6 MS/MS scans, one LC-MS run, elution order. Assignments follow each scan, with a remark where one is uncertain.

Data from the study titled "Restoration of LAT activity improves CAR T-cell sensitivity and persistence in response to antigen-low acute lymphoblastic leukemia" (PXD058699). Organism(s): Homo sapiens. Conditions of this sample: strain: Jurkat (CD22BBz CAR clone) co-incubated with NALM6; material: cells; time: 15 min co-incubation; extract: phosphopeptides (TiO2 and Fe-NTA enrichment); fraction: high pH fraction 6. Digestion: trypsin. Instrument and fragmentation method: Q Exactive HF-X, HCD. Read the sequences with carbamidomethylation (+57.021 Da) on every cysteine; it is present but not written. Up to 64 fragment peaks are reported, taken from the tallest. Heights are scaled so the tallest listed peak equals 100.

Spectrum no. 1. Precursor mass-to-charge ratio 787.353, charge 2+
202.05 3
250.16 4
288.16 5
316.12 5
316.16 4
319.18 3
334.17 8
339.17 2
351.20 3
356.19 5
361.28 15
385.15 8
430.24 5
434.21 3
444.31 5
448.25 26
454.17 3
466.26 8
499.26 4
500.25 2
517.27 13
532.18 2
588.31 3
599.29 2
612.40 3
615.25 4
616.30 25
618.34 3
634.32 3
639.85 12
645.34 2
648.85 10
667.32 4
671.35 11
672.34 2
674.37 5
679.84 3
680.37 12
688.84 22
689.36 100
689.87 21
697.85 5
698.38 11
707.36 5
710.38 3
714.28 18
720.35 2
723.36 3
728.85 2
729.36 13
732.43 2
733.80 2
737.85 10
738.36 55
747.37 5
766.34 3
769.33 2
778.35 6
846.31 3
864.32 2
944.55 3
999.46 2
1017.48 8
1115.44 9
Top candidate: R(+6.02)SS(+79.97)DTSGSPAT(+79.97)PLK(+4.03)
Confidence: likely, 75%
Lower-ranked matches: R(+6.02)S(+79.97)SDTSGSPAT(+79.97)PLK(+4.03) - long shot, 10%; anything else - long shot, 15%
The fragments leave the site open.
Interpreted peaks (first sequence):
202.05 3 ?
250.16 4 b2
288.16 5 ?
316.12 5 ?
316.16 4 ?
319.18 3 b3-H3PO4
334.17 8 ?
339.17 2 ?
351.20 3 ?
356.19 5 ?
361.28 15 y3
385.15 8 ?
430.24 5 ?
434.21 3 b4-H3PO4
444.31 5 y4-H3PO4
448.25 26 ?
454.17 3 ?
466.26 8 ?
499.26 4 ?
500.25 2 ?
517.27 13 ?
532.18 2 b4
588.31 3 ?
599.29 2 ?
612.40 3 y6-H3PO4
615.25 4 ?
616.30 25 ?
618.34 3 ?
634.32 3 ?
639.85 12 ?
645.34 2 ?
648.85 10 ?
667.32 4 ?
671.35 11 ?
672.34 2 ?
674.37 5 ?
679.84 3 ?
680.37 12 ?
688.84 22 ?
689.36 100 ?
689.87 21 ?
697.85 5 ?
698.38 11 ?
707.36 5 ?
710.38 3 y6
714.28 18 ?
720.35 2 ?
723.36 3 ?
728.85 2 ?
729.36 13 ?
732.43 2 ?
733.80 2 ?
737.85 10 ?
738.36 55 prec-H3PO4^2+
747.37 5 ?
766.34 3 b8-H3PO4
769.33 2 ?
778.35 6 prec-H2O^2+
846.31 3 b8-H2O
864.32 2 b8
944.55 3 y10-H3PO4
999.46 2 ?
1017.48 8 ?
1115.44 9 b11-H3PO4

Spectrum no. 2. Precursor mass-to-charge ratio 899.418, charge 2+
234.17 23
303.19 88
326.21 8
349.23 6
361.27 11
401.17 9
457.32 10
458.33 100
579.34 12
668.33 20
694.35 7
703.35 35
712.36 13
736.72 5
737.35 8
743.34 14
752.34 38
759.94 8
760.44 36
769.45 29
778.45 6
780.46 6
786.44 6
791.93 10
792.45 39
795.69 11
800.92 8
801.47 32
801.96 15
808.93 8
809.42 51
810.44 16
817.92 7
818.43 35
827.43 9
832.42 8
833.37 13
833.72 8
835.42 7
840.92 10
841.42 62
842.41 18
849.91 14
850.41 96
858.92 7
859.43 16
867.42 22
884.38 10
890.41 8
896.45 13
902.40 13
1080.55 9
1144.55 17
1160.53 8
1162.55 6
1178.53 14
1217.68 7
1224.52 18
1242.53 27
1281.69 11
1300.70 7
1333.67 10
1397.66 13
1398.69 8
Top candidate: R(+6.02)AS(+79.97)PGLSM(+15.99)PSSS(+79.97)PPIK(+4.03)
Confidence: toss-up, 60%
Lower-ranked matches: R(+6.02)AS(+79.97)PGLSM(+15.99)PSS(+79.97)SPPIK(+4.03) - long shot, 20%; anything else - long shot, 20%
The fragments leave the site open.
Interpreted peaks (first sequence):
234.17 23 b2
303.19 88 b3-H3PO4
326.21 8 ?
349.23 6 ?
361.27 11 y3
401.17 9 b3
457.32 10 ?
458.33 100 y4
579.34 12 ?
668.33 20 b6
694.35 7 y6-H2O
703.35 35 ?
712.36 13 y6
736.72 5 ?
737.35 8 b7-H2O
743.34 14 ?
752.34 38 ?
759.94 8 ?
760.44 36 ?
769.45 29 ?
778.45 6 ?
780.46 6 ?
786.44 6 ?
791.93 10 ?
792.45 39 ?
795.69 11 ?
800.92 8 ?
801.47 32 ?
801.96 15 ?
808.93 8 ?
809.42 51 ?
810.44 16 ?
817.92 7 ?
818.43 35 ?
827.43 9 ?
832.42 8 ?
833.37 13 ?
833.72 8 ?
835.42 7 ?
840.92 10 ?
841.42 62 ?
842.41 18 ?
849.91 14 ?
850.41 96 prec-H3PO4^2+
858.92 7 ?
859.43 16 ?
867.42 22 prec-CH4SO^2+
884.38 10 b8-H2O
890.41 8 prec-H2O^2+
896.45 13 y8
902.40 13 b8
1080.55 9 ?
1144.55 17 ?
1160.53 8 ?
1162.55 6 ?
1178.53 14 ?
1217.68 7 ?
1224.52 18 ?
1242.53 27 b12-H3PO4
1281.69 11 ?
1300.70 7 ?
1333.67 10 y13-CH4SO
1397.66 13 y13
1398.69 8 ?

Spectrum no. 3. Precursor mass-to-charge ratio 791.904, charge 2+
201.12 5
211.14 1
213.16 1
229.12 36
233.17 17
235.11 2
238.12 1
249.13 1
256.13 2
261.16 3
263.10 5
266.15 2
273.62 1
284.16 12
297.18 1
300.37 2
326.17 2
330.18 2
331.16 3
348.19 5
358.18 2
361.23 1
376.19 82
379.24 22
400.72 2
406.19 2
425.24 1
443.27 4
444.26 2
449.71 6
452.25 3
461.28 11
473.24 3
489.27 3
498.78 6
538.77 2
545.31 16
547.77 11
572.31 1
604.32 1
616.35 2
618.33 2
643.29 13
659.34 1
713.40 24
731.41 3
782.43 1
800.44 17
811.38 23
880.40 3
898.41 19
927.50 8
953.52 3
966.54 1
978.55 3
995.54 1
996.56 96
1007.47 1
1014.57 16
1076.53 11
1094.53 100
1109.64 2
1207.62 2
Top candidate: IDFIPVSPAPS(+79.97)PTR(+6.02)
Confidence: near certain, 98%
Interpreted peaks:
201.12 5 a2
211.14 1 internal IP
213.16 1 ?
229.12 36 b2
233.17 17 internal FI-CO
235.11 2 internal DF-CO
238.12 1 internal SPA-H2O
249.13 1 ?
256.13 2 internal SPA
261.16 3 internal FI
263.10 5 internal DF
266.15 2 internal PAP
273.62 1 ?
284.16 12 internal PVS
297.18 1 ?
300.37 2 ?
326.17 2 ?
330.18 2 ?
331.16 3 ?
348.19 5 a3
358.18 2 b3-H2O
361.23 1 y3-H2O
376.19 82 b3
379.24 22 y3
400.72 2 y8-H3PO4^2+
406.19 2 y7^2+
425.24 1 ?
443.27 4 ?
444.26 2 ?
449.71 6 y8^2+
452.25 3 internal PVSPA
461.28 11 a4
473.24 3 internal DFIP
489.27 3 b4
498.78 6 y10-H3PO4^2+
538.77 2 y10-H2O^2+
545.31 16 y5-H3PO4
547.77 11 y10^2+
572.31 1 ?
604.32 1 y11^2+
616.35 2 y6-H3PO4
618.33 2 ?
643.29 13 y5
659.34 1 ?
713.40 24 y7-H3PO4
731.41 3 ?
782.43 1 ?
800.44 17 y8-H3PO4
811.38 23 y7
880.40 3 y8-H2O
898.41 19 y8
927.50 8 ?
953.52 3 ?
966.54 1 ?
978.55 3 ?
995.54 1 ?
996.56 96 y10-H3PO4
1007.47 1 ?
1014.57 16 ?
1076.53 11 y10-H2O
1094.53 100 y10
1109.64 2 y11-H3PO4
1207.62 2 y11

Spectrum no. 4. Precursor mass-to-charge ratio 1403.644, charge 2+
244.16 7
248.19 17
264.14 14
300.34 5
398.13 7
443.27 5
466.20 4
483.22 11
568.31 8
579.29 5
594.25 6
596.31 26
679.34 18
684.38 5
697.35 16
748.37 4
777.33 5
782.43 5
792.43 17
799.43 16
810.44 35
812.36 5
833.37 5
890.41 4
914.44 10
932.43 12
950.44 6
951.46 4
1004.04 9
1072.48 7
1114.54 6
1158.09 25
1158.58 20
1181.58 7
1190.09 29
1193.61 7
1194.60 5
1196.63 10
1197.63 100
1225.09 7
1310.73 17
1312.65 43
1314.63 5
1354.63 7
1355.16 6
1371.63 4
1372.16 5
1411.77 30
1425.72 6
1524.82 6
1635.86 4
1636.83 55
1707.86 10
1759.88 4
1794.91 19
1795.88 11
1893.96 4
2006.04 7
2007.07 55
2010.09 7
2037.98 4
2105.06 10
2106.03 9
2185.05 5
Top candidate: YPS(+79.97)PPM(+15.99)GSVSAPNLPTAEDNLEYVR(+6.02)
Confidence: very likely, 90%
Interpreted peaks:
244.16 7 ?
248.19 17 ?
264.14 14 ?
300.34 5 ?
398.13 7 ?
443.27 5 y3
466.20 4 ?
483.22 11 ?
568.31 8 ?
579.29 5 ?
594.25 6 ?
596.31 26 ?
679.34 18 ?
684.38 5 ?
697.35 16 ?
748.37 4 ?
777.33 5 ?
782.43 5 ?
792.43 17 ?
799.43 16 y6
810.44 35 ?
812.36 5 ?
833.37 5 ?
890.41 4 ?
914.44 10 ?
932.43 12 ?
950.44 6 ?
951.46 4 ?
1004.04 9 ?
1072.48 7 b11-H3PO4
1114.54 6 y9
1158.09 25 y22-CH4SO^2+
1158.58 20 ?
1181.58 7 y22-NH3^2+
1190.09 29 y22^2+
1193.61 7 ?
1194.60 5 ?
1196.63 10 ?
1197.63 100 ?
1225.09 7 ?
1310.73 17 ?
1312.65 43 y11
1314.63 5 ?
1354.63 7 prec-H3PO4^2+
1355.16 6 ?
1371.63 4 ?
1372.16 5 ?
1411.77 30 ?
1425.72 6 y12
1524.82 6 ?
1635.86 4 ?
1636.83 55 y14
1707.86 10 y15
1759.88 4 ?
1794.91 19 y16
1795.88 11 ?
1893.96 4 y17
2006.04 7 ?
2007.07 55 ?
2010.09 7 ?
2037.98 4 ?
2105.06 10 ?
2106.03 9 ?
2185.05 5 y20

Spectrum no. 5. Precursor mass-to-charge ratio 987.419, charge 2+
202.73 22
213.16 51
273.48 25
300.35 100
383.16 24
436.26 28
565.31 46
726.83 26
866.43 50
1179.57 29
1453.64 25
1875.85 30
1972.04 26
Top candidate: VLLGFS(+79.97)S(+79.97)DESDVEASPR(+6.02)
Confidence: very likely, 85%
Lower-ranked matches: anything else - long shot, 15%
Interpreted peaks:
202.73 22 ?
213.16 51 b2
273.48 25 ?
300.35 100 ?
383.16 24 ?
436.26 28 y4
565.31 46 y5
726.83 26 ?
866.43 50 y8
1179.57 29 ?
1453.64 25 ?
1875.85 30 ?
1972.04 26 ?

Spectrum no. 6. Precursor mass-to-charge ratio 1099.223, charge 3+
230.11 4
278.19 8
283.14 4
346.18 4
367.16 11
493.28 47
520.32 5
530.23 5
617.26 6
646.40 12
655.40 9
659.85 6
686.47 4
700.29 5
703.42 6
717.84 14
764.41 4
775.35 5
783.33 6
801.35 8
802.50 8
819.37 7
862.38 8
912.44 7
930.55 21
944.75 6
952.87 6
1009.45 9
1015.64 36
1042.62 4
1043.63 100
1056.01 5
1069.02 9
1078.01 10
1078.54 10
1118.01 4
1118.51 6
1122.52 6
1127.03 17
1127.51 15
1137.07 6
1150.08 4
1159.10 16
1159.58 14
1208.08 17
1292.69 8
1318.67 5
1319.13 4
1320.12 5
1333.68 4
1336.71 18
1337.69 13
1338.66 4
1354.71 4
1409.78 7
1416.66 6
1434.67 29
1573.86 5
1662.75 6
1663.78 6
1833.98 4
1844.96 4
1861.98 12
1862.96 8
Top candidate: R(+6.02)VVLGDGVQLPPGDYSTTPGGTLFSTT(+79.97)PGGTR(+6.02)
Confidence: likely, 65%
Lower-ranked matches: R(+6.02)VVLGDGVQLPPGDYSTTPGGTLFST(+79.97)TPGGTR(+6.02) - long shot, 20%; R(+6.02)VVLGDGVQLPPGDYSTTPGGTLFS(+79.97)TTPGGTR(+6.02) - long shot, 5%
The fragments leave the site open.
Interpreted peaks (first sequence):
230.11 4 ?
278.19 8 ?
283.14 4 ?
346.18 4 ?
367.16 11 internal PPGD
493.28 47 y5
520.32 5 ?
530.23 5 internal PPGDY
617.26 6 internal PPGDYS
646.40 12 b6
655.40 9 ?
659.85 6 ?
686.47 4 ?
700.29 5 ?
703.42 6 b7
717.84 14 y14^2+
764.41 4 y8-H3PO4
775.35 5 y7
783.33 6 ?
801.35 8 ?
802.50 8 b8
819.37 7 ?
862.38 8 y8
912.44 7 ?
930.55 21 b9
944.75 6 ?
952.87 6 ?
1009.45 9 y9
1015.64 36 a10
1042.62 4 ?
1043.63 100 b10
1056.01 5 ?
1069.02 9 ?
1078.01 10 y22-H3PO4^2+
1078.54 10 ?
1118.01 4 y22-H2O^2+
1118.51 6 y22-NH3^2+
1122.52 6 y10
1127.03 17 y22^2+
1127.51 15 ?
1137.07 6 ?
1150.08 4 ?
1159.10 16 ?
1159.58 14 ?
1208.08 17 ?
1292.69 8 ?
1318.67 5 ?
1319.13 4 ?
1320.12 5 ?
1333.68 4 ?
1336.71 18 y14-H3PO4
1337.69 13 ?
1338.66 4 ?
1354.71 4 ?
1409.78 7 b14
1416.66 6 y14-H2O
1434.67 29 y14
1573.86 5 ?
1662.75 6 ?
1663.78 6 ?
1833.98 4 a18
1844.96 4 b18-NH3
1861.98 12 b18
1862.96 8 ?